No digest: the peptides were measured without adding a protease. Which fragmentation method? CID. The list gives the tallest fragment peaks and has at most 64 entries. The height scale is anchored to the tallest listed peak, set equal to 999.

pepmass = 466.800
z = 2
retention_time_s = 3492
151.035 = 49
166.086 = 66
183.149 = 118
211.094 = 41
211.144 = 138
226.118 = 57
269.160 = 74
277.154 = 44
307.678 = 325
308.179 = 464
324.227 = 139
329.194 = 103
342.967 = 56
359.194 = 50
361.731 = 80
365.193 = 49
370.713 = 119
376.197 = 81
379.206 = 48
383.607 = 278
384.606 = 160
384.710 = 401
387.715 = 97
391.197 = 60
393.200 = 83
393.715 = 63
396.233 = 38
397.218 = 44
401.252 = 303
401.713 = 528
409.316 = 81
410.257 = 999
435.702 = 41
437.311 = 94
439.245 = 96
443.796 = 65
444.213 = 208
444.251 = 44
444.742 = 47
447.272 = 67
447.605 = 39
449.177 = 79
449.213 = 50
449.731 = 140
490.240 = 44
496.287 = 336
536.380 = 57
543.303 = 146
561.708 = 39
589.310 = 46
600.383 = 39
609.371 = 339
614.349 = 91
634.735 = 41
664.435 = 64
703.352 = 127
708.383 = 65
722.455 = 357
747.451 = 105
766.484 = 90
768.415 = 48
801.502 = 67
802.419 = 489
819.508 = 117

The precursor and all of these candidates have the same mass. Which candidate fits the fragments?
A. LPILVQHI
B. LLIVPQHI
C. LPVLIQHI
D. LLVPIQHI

A, which is LPILVQHI.

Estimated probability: 95%
Marked peaks: a2 = 183.15, b2 = 211.14, y2 = 269.16, b3 = 324.23, y6²⁺ = 361.73, VQH internal = 365.19, y3-H2O = 379.21, y3 = 397.22, b7²⁺ = 401.25, a4 = 409.32, y7²⁺ = 410.26, b4 = 437.31, y4 = 496.29, b5 = 536.38, y5 = 609.37, b6 = 664.44, y6 = 722.46, b7 = 801.50, y7 = 819.51
Probable co-eluting peptide: DAFRVNVI, charge 2, m/z 467.26; its peaks: b4 = 490.24, b5 = 589.31, y5 = 600.38, b6 = 703.35, y6 = 747.45, b7 = 802.42